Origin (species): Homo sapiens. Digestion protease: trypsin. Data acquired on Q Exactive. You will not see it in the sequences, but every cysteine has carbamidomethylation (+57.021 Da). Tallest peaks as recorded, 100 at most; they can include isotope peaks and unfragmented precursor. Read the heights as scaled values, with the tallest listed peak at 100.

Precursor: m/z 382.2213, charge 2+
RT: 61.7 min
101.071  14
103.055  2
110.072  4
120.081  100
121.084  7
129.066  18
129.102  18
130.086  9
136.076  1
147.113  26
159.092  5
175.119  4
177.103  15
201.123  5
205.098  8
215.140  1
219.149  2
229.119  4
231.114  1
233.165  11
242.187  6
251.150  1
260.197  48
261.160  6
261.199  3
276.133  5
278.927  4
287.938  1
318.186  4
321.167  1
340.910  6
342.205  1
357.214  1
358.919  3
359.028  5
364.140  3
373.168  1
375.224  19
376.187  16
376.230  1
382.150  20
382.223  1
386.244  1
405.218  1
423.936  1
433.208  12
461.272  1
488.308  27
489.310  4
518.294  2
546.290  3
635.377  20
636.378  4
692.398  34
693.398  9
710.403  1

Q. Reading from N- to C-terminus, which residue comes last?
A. K (lysine).

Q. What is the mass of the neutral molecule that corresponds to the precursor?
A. With 1.00728 as the proton mass, (m/z − 1.00728) × 2 = 762.428 Da.

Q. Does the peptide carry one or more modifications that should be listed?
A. Modifications to report: none.

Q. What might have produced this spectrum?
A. AGFLDLK
Assignment confidence: 99%

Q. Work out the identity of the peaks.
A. 147.113 -> y1 | 260.197 -> y2 | 375.224 -> y3 | 488.308 -> y4 | 635.377 -> y5 | 692.398 -> y6 | 129.066 -> b2 | 276.133 -> b3 | 129.102 -> y1-H2O | 130.086 -> y1-NH3 | 242.187 -> y2-H2O | 357.214 -> y3-H2O | 101.071 -> a2 | 382.223 -> parent++ | 177.103 -> int GF-CO | 201.123 -> int LD-CO | 205.098 -> int GF | 229.119 -> int LD | 233.165 -> int FL-CO | 261.160 -> int FL | 342.205 -> int LDL | 376.187 -> int FLD | 433.208 -> int GFLD | 120.081 -> immonium F | 121.084 -> immonium F iso1 | 261.199 -> y2 iso1 | 376.230 -> y3 iso1 | 489.310 -> y4 iso1 | 636.378 -> y5 iso1 | 693.398 -> y6 iso1

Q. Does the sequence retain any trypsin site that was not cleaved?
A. The peptide contains none.